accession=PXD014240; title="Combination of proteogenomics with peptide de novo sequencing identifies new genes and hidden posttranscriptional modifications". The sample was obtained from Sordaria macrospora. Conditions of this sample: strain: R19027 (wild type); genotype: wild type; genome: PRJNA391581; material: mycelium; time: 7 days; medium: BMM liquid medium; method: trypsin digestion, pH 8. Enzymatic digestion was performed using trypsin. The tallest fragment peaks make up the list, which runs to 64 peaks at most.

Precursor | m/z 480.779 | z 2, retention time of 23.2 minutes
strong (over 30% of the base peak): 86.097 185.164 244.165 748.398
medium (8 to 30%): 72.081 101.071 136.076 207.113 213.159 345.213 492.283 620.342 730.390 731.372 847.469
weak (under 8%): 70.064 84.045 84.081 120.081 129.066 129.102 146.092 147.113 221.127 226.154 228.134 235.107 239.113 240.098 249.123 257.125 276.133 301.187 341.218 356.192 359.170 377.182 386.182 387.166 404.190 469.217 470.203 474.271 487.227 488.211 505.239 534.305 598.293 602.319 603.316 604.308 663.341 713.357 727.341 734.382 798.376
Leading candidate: LVQQFTPK 99%
Modified residues: none
Chemical formula: C45H73N11O12
Calculated monoisotopic mass: 959.5440 Da
Species: Sordaria macrospora
Neutral mass: 959.543 Da
Matched peaks: 147.11 y1+, 244.17 y2+, 345.21 y3+, 492.28 y4+, 620.34 y5+, 748.40 y6+, 847.47 y7+, 213.16 b2+, 341.22 b3+, 129.10 y1-H2O+, 226.15 y2-H2O+, 474.27 y4-H2O+, 603.32 y5-NH3+, 730.39 y6-H2O+, 731.37 y6-NH3+, 185.16 a2+, 221.13 internal FT-CO, 228.13 internal VQ, 249.12 internal FT, 257.13 internal QQ, 276.13 internal QF, 356.19 internal VQQ, 359.17 internal QFT-H2O, 377.18 internal QFT, 404.19 internal QQF, 505.24 internal QQFT, 70.06 immonium P, 72.08 immonium V, 84.05 immonium Q-NH3, 84.08 immonium K-NH3, 86.10 immonium L/I, 101.07 immonium Q, 120.08 immonium F